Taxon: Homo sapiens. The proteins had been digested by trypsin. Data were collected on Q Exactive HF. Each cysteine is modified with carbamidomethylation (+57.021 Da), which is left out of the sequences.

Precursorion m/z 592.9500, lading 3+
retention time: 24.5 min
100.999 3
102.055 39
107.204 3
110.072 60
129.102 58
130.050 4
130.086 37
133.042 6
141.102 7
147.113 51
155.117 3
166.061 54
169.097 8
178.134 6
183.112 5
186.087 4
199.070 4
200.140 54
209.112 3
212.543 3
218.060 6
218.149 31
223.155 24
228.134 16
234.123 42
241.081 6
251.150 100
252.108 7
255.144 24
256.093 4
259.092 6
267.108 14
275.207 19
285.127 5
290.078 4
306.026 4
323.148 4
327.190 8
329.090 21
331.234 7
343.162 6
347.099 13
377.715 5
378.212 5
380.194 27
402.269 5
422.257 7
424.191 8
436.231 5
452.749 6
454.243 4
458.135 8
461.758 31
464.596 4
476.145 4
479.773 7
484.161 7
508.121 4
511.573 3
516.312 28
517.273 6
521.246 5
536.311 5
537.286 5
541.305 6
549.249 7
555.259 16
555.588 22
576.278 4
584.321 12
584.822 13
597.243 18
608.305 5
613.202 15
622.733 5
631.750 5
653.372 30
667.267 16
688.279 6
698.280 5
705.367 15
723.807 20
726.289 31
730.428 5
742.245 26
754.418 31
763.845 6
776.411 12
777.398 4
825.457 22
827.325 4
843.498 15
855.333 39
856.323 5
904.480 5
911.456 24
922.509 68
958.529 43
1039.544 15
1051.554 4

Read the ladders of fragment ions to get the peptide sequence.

A neutral mass of 1775.828 Da follows from the precursor at m/z 592.9500 with charge 3+.

With water plus a proton (19.018) as the starting point, the y ladder from the C-terminus reads:
y1 147.113: +128.095 = K
y2 218.149: +71.036 = A
y3 331.234: +113.085 = L/I
y4 402.269: +71.035 = A
y5 516.312: +114.043 = N
y6 653.372: +137.060 = H
y7 754.418: +101.046 = T
y8 825.457: +71.039 = A
y9 922.509: +97.052 = P
y10 1051.554: +129.045 = E
From the last y ion to the intact peptide (MH+): 725.28 = an unresolved gap

b series from the N-terminal end, starting value H+ (1.007):
b2 251.150: +250.143 = a gap that fits H + L/I (order open)
b3 380.194: +129.044 = E
b5 597.243: +217.049 = a gap that fits C(+57.02) + G (order open)
b6 726.289: +129.046 = E
b7 855.333: +129.044 = E

The steps fix (250.143 Da)E(217.049 Da)EEPATHNALAK, where a mass stands for residues that they leave open. L stands for leucine or isoleucine, which have the same mass.

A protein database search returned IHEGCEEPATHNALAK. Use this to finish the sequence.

250.143 Da is IH, whose residues add up to 250.143.
217.049 Da is GC(+57.02), whose residues add up to 217.052.
Whole peptide: calculated 1775.826 Da, measured 1775.828.

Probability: 99%
Interpreted peaks: imm(E) = 102.055; imm(H) = 110.072; y1-18 = 129.102; y1-17 = 130.086; imm(C(cam)) = 133.042; int(PA-28) = 141.102; y1 = 147.113; int(PA) = 169.097; int(NA) = 186.087; y2-18 = 200.140; int(GC) = 218.060; y2 = 218.149; a2 = 223.155; int(EE-18) = 241.081; b2 = 251.150; int(HN) = 252.108; int(EE) = 259.092; int(HE) = 267.108; int(CE) = 290.078; int(HNA) = 323.148; y6(2+) = 327.190; int(EGC-18) = 329.090; y3 = 331.234; int(EGC) = 347.099; y7(2+) = 377.715; b3 = 380.194; y4 = 402.269; int(ATHN) = 424.191; int(HNAL) = 436.231; y9-18(2+) = 452.749; y9(2+) = 461.758; int(EGCE) = 476.145; int(HEGC) = 484.161; y5 = 516.312; y10-18(2+) = 517.273; int(PATHN) = 521.246; b5 = 597.243; y6 = 653.372; b12(2+) = 688.279; b13(2+) = 723.807; b6 = 726.289; y7 = 754.418; y14(2+) = 763.845; y8 = 825.457; b7 = 855.333; y9 = 922.509; y10 = 1051.554